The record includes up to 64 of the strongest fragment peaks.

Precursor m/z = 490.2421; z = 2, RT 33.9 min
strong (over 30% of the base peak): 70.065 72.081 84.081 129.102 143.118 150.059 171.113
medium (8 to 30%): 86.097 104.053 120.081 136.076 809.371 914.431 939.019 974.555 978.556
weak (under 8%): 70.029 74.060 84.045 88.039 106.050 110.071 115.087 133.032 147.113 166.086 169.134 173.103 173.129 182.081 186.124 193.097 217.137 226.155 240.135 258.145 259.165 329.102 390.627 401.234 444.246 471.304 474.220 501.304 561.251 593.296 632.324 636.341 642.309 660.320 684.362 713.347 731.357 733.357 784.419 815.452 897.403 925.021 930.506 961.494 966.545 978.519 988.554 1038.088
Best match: VASEKESVM - 0.99
Modifications: none; Formula: C40H70N10O16S; Calculated mass: 978.4692 Da; Precursor mass error: +0.5 ppm; Share of listed intensity explained: 46%; Cleavages seen: 5 of 8; From protein: Neutral amino acid transporter B(0) (SLC1A5, Q15758); Protein positions: 533-541; Observed mass: 978.470 Da; Residues whose order the peaks leave open: V1-A2, K5-S7
Explained peaks: 72.081: imm(V) | 84.045: imm(E-H2O) | 84.081: imm(K-NH3) | 104.053: imm(M) | 143.118: a2 | 150.059: y1 | 171.113: b2 | 240.135: b3-H2O | 258.145: b3 | 444.246: internal KESV | 474.220: internal SEKE | 593.296: y5 | 713.347: b7-H2O | 731.357: b7 | 809.371: y7

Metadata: The study covers Homo sapiens and Human immunodeficiency virus 1. No protease digestion was performed before the peptides were measured. Analysis was carried out on Q Exactive HF.